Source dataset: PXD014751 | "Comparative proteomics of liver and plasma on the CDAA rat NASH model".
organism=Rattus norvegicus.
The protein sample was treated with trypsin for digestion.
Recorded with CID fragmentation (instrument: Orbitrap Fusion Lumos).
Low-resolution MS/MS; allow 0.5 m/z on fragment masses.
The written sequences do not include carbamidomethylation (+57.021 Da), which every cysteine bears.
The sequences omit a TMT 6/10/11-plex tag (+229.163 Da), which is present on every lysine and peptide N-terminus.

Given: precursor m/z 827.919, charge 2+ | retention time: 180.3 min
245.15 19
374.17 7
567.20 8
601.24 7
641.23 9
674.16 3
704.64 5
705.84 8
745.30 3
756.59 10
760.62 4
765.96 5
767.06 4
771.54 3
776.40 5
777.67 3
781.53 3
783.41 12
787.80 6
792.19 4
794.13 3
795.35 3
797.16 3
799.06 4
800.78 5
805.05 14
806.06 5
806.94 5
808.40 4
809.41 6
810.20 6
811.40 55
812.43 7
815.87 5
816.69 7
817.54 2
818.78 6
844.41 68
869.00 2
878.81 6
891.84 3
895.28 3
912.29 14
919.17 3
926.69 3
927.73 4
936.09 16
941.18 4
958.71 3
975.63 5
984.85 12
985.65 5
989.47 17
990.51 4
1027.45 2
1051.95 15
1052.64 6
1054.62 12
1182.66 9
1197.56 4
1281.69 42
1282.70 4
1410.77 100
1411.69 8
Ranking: {"EGEEGLPLQVEPE": "99%"}
Mods: only the fixed ones
Elemental formula: C69[13C]4H116N15[15N]O27
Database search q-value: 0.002
Protein: RNA helicase (Mov10, A6K3P8)
Taxon: Rattus norvegicus
Cleavage: one end was not made by the enzyme
Fragment ions:
  245.15 y2
  374.17 y3
  601.24 y5
  811.40 y7
  844.41 b6
  1054.62 b8
  1182.66 b9
  1281.69 b10
  1410.77 b11
  812.43 y7 iso1
  1282.70 b10 iso1
  1411.69 b11 iso1